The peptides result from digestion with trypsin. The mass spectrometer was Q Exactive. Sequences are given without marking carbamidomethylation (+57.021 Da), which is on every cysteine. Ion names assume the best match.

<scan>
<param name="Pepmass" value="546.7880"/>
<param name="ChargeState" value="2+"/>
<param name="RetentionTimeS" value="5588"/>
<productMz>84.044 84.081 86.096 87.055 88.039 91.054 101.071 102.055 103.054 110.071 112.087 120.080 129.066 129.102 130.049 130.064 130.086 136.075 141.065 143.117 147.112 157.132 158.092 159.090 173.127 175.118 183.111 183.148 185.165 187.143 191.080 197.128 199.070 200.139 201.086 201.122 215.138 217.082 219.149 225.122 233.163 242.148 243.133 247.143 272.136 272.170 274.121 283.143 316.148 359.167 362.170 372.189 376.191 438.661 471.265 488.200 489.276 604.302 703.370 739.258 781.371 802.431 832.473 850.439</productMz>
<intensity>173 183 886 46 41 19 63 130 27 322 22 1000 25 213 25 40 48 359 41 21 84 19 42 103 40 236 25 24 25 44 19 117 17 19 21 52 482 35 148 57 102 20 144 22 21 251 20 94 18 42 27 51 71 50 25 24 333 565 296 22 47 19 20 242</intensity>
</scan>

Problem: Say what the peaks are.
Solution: 175.118 y1 +R | 376.191 y3 +SN | 703.370 y6 +VDL | 850.439 y7 +F | 243.133 b2 +EL | 604.302 b5 +FVD | 158.092 y1-NH3 | 272.136 y2-NH3 | 359.167 y3-NH3 | 471.265 y4-H2O | 225.122 b2-H2O | 372.189 b3-H2O | 102.055 a1 | 215.138 a2 | 173.127 int. LS-CO | 183.111 int. LS-H2O | 201.122 int. LS | 219.149 int. FV-CO | 247.143 int. FV | 316.148 int. DLS | 362.170 int. FVD | 84.044 E-H2O immonium | 86.096 L/I immonium | 87.055 N immonium | 88.039 D immonium | 112.087 R-NH3 immonium | 120.080 F immonium

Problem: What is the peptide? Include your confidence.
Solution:
1. ELFVDLSNR, probability 99%

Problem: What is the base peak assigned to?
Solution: The m/z 120.080 peak is F immonium, meaning the immonium ion of phenylalanine.

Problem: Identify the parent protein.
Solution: SEL1 (MEDL_1720, A0A8S3PQL9), residues 760 to 768.

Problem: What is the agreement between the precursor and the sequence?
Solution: The computed m/z is 546.7878; the error is therefore +0.3 ppm.

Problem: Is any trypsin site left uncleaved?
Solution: The peptide contains none.